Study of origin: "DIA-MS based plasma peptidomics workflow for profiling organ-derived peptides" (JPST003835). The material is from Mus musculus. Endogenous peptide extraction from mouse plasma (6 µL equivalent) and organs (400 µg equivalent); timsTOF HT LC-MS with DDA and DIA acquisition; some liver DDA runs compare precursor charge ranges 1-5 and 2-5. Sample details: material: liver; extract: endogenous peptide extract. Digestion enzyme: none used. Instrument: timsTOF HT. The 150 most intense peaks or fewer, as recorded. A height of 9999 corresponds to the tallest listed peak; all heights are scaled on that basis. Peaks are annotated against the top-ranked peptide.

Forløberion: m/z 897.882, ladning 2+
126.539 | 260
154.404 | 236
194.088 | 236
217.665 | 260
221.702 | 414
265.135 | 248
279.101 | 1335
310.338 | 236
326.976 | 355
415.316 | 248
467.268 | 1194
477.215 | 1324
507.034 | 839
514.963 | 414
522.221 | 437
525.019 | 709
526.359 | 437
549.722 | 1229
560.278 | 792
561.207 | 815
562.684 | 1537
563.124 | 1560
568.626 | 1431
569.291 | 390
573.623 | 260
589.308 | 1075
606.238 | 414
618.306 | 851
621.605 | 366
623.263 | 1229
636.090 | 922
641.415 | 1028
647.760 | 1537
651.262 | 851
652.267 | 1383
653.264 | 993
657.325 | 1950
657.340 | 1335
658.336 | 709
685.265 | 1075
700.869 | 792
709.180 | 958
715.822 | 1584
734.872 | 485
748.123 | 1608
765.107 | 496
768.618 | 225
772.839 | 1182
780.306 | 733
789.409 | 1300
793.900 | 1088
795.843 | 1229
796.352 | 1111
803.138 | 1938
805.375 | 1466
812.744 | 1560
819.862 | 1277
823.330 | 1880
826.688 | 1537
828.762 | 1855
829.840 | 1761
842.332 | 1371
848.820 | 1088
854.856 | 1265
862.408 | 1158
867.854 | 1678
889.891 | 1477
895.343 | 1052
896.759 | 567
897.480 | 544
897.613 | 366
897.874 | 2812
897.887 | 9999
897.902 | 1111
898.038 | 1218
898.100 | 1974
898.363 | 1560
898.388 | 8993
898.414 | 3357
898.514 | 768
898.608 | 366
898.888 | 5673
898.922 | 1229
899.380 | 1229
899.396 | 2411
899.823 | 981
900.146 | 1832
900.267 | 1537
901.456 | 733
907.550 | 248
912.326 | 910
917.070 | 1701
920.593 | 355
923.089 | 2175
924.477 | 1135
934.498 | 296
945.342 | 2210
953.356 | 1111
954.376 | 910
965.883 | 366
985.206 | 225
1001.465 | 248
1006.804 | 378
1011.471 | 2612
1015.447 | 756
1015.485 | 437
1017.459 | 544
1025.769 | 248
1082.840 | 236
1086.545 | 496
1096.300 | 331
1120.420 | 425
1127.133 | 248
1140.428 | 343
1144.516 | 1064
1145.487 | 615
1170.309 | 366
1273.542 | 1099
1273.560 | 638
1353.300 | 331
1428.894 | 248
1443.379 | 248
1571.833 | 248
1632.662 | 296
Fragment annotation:
| m/z | ion |
|---|---|
| 279.101 | b2 |
| 522.221 | b5 |
| 560.278 | y5 |
| 623.263 | a6 |
| 651.262 | b6 |
| 657.325 | y6 |
| 780.306 | b7 |
| 795.843 | b14++ |
| 796.352 | b14++ 13C |
| 895.343 | b8 |
| 897.887 | precursor++ |
| 1015.447 | y9 |
| 1120.420 | b10-H2O |
| 1144.516 | y10 |
| 1273.542 | y11 |
First choice: YDSGVEEDGWPRQADA
Match confidence: 90%
Modifications: none
Elemental formula: C76H107N21O30
Calculated monoisotopic mass: 1793.7493 Da
Explained intensity: 17%
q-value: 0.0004
Neutral mass: 1793.749 Da
Order not fixed by the main ion series: Y1-D2, S3-V5, G9-W10, R12-A14, D15-A16